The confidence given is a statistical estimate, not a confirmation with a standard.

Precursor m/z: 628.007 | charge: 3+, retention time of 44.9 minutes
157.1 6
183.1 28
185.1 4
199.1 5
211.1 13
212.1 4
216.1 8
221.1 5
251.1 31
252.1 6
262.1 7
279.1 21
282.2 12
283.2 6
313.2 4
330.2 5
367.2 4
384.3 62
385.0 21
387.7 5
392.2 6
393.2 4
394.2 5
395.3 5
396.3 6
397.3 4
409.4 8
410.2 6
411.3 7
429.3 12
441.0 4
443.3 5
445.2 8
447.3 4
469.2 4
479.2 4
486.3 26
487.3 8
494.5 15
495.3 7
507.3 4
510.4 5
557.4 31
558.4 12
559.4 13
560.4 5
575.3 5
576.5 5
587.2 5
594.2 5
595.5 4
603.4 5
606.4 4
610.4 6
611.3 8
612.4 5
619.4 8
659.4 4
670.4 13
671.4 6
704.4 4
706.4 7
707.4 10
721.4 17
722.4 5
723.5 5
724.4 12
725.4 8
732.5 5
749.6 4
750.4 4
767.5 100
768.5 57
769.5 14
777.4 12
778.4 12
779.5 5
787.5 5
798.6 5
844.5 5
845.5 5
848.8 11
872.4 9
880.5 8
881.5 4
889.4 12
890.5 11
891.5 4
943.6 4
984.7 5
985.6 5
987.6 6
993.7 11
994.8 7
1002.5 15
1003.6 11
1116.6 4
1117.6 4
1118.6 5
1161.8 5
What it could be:
1) DYISQNPALIPLAGPANK (confident)
Matched intensity: 48% | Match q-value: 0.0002 | Protein match: FAD-dependent pyridine nucleotide-disulphide oxidoreductase (Ccel_1144, B8I001) | Protein positions: 291-308 | Species: Ruminiclostridium cellulolyticum | Order not shown by the fragments: D1-Y2, Q5-N6, P7-A8, P15-K18
Annotation:
a2: 251.1
b2: 279.1
y8 2+: 384.3
b3: 392.2
y4-H2O: 411.3
y4: 429.3
b4: 479.2
y5: 486.3
y5 isotope: 487.3
y6: 557.4
y7: 670.4
y7 isotope: 671.4
b6: 721.4
b6 isotope: 722.4
y8: 767.5
y8 isotope: 768.5
b8-NH3: 872.4
y9: 880.5
y9 isotope: 881.5
b8: 889.4
y10: 993.7
y10 isotope: 994.8
b9: 1002.5
b9 isotope: 1003.6
y12: 1161.8

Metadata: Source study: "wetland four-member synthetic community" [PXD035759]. The peptides result from digestion with trypsin. These are HCD spectra acquired on LTQ Orbitrap Elite. Low-resolution MS/MS; allow 0.5 m/z on fragment masses.